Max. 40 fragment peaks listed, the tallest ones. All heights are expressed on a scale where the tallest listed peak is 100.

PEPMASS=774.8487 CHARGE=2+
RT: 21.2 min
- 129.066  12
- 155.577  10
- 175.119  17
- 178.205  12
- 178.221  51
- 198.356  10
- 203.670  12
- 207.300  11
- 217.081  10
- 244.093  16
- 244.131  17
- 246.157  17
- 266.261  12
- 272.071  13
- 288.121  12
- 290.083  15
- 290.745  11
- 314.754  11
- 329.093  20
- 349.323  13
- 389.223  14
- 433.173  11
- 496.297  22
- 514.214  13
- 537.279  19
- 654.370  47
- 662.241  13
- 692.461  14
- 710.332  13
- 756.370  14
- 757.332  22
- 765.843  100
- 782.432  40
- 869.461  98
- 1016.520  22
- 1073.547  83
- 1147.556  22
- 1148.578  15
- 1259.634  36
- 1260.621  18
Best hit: EC[Carbamidomethyl]GEGFSQSAHLAR (99%)
Molecular formula: C63H97N21O23S | Error: +2.7 ppm | Intensity explained: 65% | Bond coverage: 10 of 13 | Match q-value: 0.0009 | Termini: one end was not made by the enzyme | Order not shown by the fragments: G3-E4, S9-A10, H11-L12
Annotated peaks: y1 +R = 175.119; y2 +A = 246.157; y4 +HL = 496.297; y6 +SA = 654.370; y7 +Q = 782.432; y8 +S = 869.461; y9 +F = 1016.520; y10 +G = 1073.547; y10^2 = 537.279; y12 +GE = 1259.634; y13^2 +C[Carbamidomethyl] = 710.332; b2 +EC[Carbamidomethyl] = 290.083; b2-H2O = 272.071; b3-H2O = 329.093; b6-H2O = 662.241; precursor-H2O^2 = 765.843; int GEG = 244.093; y12 iso1 = 1260.621

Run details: Synthetic tryptic peptides representing human proteins were made in pools of about 1,000 peptides and measured by LC-MS/MS. Runs differ by peptide pool and by fragmentation method (HCD, CID, ETD, EThCD), to build a spectral library for deep-learning spectrum prediction. Acquired on Orbitrap Fusion ETD with HCD. The peptides are synthetic standards.